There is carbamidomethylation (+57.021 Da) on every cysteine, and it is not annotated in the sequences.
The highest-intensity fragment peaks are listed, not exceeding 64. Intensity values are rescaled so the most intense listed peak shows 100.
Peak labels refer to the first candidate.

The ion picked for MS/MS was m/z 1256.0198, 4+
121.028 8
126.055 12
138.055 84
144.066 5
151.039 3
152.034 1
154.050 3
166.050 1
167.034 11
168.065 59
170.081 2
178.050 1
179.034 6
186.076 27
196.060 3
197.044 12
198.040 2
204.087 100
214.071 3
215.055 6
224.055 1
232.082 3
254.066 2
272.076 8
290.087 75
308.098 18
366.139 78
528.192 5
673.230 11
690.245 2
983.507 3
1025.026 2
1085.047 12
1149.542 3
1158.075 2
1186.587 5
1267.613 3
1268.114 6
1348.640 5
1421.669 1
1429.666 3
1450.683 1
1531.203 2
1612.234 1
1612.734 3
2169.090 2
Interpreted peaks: no ion series assigned
Best match: no reliable match
Neutral mass: 5020.050 Da

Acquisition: Derived from Mus musculus. Sample details: material: blood plasma. The digestion used trypsin. Precursors were fragmented using HCD.